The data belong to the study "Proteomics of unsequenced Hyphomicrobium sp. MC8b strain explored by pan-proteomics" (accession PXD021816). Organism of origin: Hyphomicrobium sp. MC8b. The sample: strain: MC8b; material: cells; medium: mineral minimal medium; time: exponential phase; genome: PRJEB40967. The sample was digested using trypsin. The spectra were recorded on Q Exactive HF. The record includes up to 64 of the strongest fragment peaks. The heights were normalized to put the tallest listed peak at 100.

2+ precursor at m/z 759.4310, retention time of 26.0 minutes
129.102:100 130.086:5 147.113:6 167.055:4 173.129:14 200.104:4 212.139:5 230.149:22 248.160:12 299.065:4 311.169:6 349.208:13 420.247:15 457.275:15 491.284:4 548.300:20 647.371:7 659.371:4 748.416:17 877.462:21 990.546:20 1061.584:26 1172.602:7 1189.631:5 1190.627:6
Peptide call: VTKQALETVGAATTK, probability 0.99
Mods: none
Calculated mass: 1516.8461 Da
Mass error: +0.9 ppm
Explained intensity: 95%
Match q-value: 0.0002
Residues the ladder does not order: V1-T2
Peak identities: 129.102 y1-H2O | 130.086 y1-NH3 | 147.113 y1 | 173.129 a2 | 200.104 int(QA) | 230.149 y2-H2O | 248.160 y2 | 349.208 y3 | 420.247 y4 | 457.275 b4 | 491.284 y5 | 548.300 y6 | 647.371 y7 | 659.371 y13++ | 748.416 y8 | 877.462 y9 | 990.546 y10 | 1061.584 y11 | 1172.602 y12-NH3 | 1189.631 y12 | 1190.627 y12 M+1